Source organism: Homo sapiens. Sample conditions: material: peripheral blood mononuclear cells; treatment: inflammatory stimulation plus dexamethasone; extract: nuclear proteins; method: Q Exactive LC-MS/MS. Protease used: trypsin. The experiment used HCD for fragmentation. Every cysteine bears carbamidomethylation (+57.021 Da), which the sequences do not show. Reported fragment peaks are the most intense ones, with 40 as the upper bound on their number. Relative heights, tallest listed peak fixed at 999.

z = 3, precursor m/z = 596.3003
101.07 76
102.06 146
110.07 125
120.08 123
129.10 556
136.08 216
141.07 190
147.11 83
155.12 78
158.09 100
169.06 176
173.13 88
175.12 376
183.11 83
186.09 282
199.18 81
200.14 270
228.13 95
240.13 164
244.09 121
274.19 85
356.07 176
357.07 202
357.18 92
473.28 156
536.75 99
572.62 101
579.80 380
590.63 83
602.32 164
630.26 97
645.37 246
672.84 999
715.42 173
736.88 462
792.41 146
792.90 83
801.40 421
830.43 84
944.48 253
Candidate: ANEKWGRDDIENIAR
Probability correct: 0.99
Modifications: none | Monoisotopic mass: 1785.8758 Da | Precursor mass error: +1.8 ppm | Bond coverage: 10 of 14 | Species: Homo sapiens | Neutral mass: 1785.879 Da | Order not shown by the fragments: G6-D8, N12-A14
Fragment annotation: 175.12: y1, 473.28: y4, 602.32: y5, 830.43: y7, 579.80: y10++, 672.84: y11++, 736.88: y12++, 801.40: y13++, 572.62: y14+++, 186.09: b2, 536.75: b9++, 792.41: y13-H2O++, 792.90: y13-NH3++, 169.06: b2-NH3, 158.09: a2, 590.63: p-NH3+++, 200.14: internal NI-CO, 228.13: internal NI, 244.09: internal NE, 357.18: internal IEN, 102.06: immonium E